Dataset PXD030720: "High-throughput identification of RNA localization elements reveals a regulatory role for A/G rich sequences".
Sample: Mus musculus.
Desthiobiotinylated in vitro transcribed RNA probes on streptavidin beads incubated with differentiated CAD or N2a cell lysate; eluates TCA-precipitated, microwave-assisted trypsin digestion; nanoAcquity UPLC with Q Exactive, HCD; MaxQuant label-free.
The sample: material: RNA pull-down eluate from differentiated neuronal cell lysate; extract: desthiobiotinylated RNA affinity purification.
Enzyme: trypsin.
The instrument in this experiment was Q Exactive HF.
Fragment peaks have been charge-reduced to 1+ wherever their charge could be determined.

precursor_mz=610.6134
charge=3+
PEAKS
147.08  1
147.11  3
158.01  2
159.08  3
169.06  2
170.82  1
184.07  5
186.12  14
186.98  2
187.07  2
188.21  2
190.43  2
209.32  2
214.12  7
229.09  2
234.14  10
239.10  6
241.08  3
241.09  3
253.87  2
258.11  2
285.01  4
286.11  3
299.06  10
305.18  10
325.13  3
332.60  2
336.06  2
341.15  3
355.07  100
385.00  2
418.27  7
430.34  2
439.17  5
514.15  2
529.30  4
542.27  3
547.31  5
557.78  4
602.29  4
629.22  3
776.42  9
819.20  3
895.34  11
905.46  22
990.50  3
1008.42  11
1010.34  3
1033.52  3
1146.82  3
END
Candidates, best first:
* GGGGGGGGPGGEQETQELASK (0.99)
Modifications: none; Theoretical neutral mass: 1828.8187 Da; Backbone bonds with an ion: 10 of 20; Protein's organism: Mus musculus
Fragment assignments: 147.11 y1, 229.09 b4, 234.14 y2, 286.11 b5, 305.18 y3, 325.13 b6-18, 341.15 internal PGGE, 418.27 y4, 439.17 b8-18, 529.30 y5-18, 547.31 y5, 776.42 y7, 905.46 y8, 1033.52 y9